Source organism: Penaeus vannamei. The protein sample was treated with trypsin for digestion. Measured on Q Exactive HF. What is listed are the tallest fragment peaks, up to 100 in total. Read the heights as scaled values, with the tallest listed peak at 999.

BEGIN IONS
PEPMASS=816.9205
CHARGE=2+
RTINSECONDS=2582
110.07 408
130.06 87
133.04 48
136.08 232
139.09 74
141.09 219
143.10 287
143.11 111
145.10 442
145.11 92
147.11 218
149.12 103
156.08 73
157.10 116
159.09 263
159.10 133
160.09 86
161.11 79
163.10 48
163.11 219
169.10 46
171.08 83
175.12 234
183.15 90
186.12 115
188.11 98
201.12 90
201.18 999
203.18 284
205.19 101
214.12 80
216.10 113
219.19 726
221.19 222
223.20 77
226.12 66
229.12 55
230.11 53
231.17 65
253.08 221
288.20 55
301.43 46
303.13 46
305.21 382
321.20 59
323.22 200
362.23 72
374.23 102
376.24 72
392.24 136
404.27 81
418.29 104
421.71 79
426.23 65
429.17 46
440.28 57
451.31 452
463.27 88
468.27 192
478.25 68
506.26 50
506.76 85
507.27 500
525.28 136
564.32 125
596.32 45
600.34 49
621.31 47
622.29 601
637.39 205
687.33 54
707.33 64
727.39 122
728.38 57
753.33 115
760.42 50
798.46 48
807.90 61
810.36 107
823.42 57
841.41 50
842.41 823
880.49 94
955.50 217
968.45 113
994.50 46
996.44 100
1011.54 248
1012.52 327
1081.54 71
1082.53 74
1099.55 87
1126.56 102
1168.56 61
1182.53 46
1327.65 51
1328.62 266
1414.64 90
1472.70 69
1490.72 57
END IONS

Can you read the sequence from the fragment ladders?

Precursor m/z 816.9205 at 2+ works out to 1631.826 Da neutral mass.

Here is the y series, read from the C-terminus and starting from water plus a proton (19.018):
y1 451.31: +432.29 = K(+304.21)
y2 637.39: +186.08 = W
y4 880.49: +243.10 = a gap consistent with D + Q, or E + N, or G + W
y5 1011.54: +131.05 = M
y6 1126.56: +115.02 = perhaps D
From the final y ion to the full peptide (MH+): 506.27 = a gap consistent with A + M, or D + S, after taking off the terminal +304.21

Start at 1.007 (a proton) and follow the b series from the N-terminus:
b1 392.24: +391.23 = S with the terminal +304.21
b2 507.27: +115.03 = D
b3 622.29: +115.02 = perhaps D
b4 753.33: +131.04 = M
b5 810.36: +57.03 = G
b6 996.44: +186.08 = W
b7 1182.53: +186.09 = W
MH+ - H2O - last b ion: 432.29 = K(+304.21)

What the steps support is (itraq8)-SD<115.02>MGWWK(itraq8); they leave the rest open.

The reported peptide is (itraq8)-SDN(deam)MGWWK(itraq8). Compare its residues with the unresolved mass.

115.02 Da is N(deam), whose residues add up to 115.027.
Calculated mass 1631.823 Da; observed 1631.826 Da.

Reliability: secure, 99%
Fragment ions: imm(W) 159.09; b1 392.24; y1 451.31; b2 507.27; y7^2 621.31; b3 622.29; y2 637.39; b4 753.33; parent-H2O^2 807.90; b5 810.36; y4 880.49; y5-NH3 994.50; b6 996.44; y5 1011.54; y6 1126.56; b7 1182.53